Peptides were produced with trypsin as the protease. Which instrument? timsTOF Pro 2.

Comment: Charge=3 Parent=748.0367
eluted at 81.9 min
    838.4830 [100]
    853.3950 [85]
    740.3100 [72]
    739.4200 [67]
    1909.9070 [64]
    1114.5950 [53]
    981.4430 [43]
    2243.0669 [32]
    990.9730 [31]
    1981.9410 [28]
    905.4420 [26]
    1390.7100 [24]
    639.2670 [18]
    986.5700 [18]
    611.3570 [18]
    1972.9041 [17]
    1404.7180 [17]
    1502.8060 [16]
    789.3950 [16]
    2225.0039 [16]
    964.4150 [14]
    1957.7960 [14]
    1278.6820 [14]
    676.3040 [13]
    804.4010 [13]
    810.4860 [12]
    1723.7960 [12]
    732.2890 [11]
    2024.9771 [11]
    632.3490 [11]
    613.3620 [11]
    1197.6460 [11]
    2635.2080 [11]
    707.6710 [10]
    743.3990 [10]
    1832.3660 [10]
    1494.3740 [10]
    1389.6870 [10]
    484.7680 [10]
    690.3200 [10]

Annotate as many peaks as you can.
838.48 = b7; 853.40 = y7; 740.31 = y6; 739.42 = b6; 1114.60 = b9; 981.44 = y8; 639.27 = y5; 611.36 = b5; 1972.90 = y16; 1502.81 = b12; 789.40 = y7-CH4SO; 964.42 = y8-NH3; 810.49 = a7; 743.40 = b12-NH3++; 484.77 = b8-NH3++

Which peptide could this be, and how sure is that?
{"IRQNVQVFEFQLTSEEM[Oxidation]K": "99%"}